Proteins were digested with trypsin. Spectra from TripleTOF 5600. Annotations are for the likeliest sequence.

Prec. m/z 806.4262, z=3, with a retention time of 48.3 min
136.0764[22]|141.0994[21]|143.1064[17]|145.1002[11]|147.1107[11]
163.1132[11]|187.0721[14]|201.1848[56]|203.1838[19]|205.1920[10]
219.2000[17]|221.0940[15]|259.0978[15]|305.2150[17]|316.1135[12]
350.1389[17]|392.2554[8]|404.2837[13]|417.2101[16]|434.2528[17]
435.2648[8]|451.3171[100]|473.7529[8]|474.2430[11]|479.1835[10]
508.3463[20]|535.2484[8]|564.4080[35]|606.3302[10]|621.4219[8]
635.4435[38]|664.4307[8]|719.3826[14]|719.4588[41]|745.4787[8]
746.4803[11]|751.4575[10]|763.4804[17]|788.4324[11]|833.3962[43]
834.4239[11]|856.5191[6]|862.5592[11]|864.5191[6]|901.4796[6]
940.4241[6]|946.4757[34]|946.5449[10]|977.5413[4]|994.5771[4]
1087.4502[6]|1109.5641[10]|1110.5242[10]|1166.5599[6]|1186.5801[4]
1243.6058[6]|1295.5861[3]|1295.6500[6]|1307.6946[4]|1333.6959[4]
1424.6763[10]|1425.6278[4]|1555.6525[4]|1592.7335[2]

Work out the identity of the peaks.
451.3171  y1
564.4080  y2
635.4435  y3
862.5592  y5
434.2528  b1
833.3962  b6
946.4757  b7
1109.5641  b8
1166.5599  b9
1424.6763  b11
746.4803  y4-NH3
316.1135  GEE internal
136.0764  imm. Y

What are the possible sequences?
{"(+304.21)-EGGGNNLYGEEMVQALK(+304.21)": 0.99}

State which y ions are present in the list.
y1, y2, y3 and y5.

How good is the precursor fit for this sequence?
The m/z should be 806.4245 in theory, so the error is +2.1 ppm.

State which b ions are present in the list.
b1, b6, b7, b8, b9 and b11.